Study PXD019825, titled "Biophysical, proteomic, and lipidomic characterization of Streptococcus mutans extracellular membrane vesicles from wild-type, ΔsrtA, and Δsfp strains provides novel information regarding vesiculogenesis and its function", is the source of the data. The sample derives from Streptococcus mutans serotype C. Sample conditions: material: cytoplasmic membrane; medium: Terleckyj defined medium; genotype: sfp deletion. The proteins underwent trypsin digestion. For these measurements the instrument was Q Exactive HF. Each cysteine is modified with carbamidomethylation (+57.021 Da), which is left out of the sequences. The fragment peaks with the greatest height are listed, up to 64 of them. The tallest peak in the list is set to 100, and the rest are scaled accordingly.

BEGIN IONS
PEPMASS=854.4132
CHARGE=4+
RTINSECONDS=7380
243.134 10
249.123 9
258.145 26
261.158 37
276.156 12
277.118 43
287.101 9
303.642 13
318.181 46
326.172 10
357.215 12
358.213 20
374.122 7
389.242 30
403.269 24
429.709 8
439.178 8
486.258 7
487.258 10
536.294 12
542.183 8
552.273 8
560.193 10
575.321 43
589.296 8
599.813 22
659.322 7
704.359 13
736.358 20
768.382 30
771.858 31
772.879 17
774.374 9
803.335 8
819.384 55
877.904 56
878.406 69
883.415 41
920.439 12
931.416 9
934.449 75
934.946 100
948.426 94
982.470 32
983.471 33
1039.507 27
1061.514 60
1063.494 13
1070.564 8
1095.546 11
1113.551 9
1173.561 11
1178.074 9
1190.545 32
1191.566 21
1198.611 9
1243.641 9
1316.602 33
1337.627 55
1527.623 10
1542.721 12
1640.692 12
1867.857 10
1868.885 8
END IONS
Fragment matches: 276.16: y2; 389.24: y3; 575.32: y4; 704.36: y5; 819.38: y6; 948.43: y7; 1061.51: y8; 1190.55: y9; 1337.63: y10; 774.37: y12++; 357.22: b3; 1316.60: b11; 1542.72: b13; 771.86: b13++; 877.90: b15++; 1867.86: b16; 934.45: b16++; 1039.51: b18++; 258.15: y2-H2O; 931.42: y7-NH3; 243.13: internal-EI; 249.12: internal-FE-CO; 261.16: internal-IF; 277.12: internal-FE; 326.17: internal-PDL; 358.21: internal-PIF; 439.18: internal-PEPD; 487.26: internal-PIFE; 878.41: b15++ isotope; 934.95: b16++ isotope
Potential peptides:
1. VKEGSADYRYFPEPDLPIFEIEDEWIEK - confident
Elemental formula: C159H228N34O50
Monoisotopic mass: 3413.6344 Da
Explained intensity: 66%
Precursor neutral mass: 3413.624 Da
Residues whose order the peaks leave open: V1-E3, G4-F11, P12-E13, P14-D15, P17-I18, E27-K28